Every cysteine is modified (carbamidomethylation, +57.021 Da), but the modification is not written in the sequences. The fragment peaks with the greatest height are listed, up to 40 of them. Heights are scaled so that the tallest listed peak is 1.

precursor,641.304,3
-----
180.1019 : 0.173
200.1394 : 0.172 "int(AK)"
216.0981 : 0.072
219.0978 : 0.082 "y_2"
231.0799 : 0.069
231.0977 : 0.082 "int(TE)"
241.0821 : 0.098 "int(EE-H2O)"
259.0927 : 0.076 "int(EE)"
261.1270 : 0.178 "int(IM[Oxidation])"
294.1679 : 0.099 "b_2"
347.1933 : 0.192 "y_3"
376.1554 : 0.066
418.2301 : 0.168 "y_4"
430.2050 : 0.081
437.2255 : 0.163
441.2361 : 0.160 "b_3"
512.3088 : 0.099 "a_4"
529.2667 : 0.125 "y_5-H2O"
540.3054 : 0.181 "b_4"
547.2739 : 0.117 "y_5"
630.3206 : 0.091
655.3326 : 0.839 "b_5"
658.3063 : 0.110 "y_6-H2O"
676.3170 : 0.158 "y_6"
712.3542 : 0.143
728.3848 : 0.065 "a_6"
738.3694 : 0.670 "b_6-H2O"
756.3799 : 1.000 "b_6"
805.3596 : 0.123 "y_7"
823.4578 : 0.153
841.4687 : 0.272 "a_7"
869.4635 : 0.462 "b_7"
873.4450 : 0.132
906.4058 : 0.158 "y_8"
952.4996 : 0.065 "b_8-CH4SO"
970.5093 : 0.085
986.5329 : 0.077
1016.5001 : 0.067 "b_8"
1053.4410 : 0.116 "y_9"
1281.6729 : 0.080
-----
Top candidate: RHFVDTIM[Oxidation]TEEEAKAE
Certainty: confident, 99%
Chemical formula: C81H128N22O30S
Share of listed intensity explained: 81%
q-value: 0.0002
Species: Caenorhabditis elegans

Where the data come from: Source species: Caenorhabditis elegans. Sample details: strain: syp-4::ha(ie29); gfp::cosa-1(meIs8); genotype: HA-tagged SYP-4, GFP-tagged COSA-1; material: meiotic nuclei from germline; time: young adult (48 hours after L1); medium: peptone-enriched nematode growth medium with E. coli OP50; treatment: bait: anti-HA antibody (SYP-4::HA); extract: anti-HA immunoprecipitation, in-gel digestion. Proteolytic enzyme: chymotrypsin.